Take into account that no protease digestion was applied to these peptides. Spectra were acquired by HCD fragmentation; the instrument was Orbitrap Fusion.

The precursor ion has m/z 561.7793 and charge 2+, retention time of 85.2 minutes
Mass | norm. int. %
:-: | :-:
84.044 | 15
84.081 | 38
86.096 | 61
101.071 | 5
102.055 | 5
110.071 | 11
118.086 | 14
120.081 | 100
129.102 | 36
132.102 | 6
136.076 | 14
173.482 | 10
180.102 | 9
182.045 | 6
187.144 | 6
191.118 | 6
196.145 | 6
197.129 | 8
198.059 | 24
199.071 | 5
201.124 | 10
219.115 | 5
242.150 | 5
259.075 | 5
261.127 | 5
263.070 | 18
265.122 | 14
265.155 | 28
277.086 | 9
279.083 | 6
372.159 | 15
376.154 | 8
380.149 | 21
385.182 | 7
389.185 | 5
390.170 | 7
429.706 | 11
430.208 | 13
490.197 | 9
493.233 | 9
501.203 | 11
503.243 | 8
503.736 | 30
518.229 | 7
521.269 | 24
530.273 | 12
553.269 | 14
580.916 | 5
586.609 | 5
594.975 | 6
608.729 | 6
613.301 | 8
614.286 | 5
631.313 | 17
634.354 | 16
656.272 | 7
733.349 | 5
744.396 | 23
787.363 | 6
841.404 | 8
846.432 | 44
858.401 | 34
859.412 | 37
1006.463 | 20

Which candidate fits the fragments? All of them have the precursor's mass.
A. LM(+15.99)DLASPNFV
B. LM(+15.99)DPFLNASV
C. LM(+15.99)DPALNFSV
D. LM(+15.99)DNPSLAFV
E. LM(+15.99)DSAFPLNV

Candidate D. Ion matches (b and y): 5 for A, 4 for B, 3 for C, 7 for D and 3 for E.

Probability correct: 99%
Fragment ions: 86.10 (imm. L/I), 118.09 (y1), 120.08 (imm. F), 197.13 (b2-64), 261.13 (b2), 265.16 (y2), 376.15 (b3), 490.20 (b4), 553.27 (prec-17^2), 656.27 (b6-18), 787.36 (b7), 858.40 (b8), 859.41 (b8 M+1)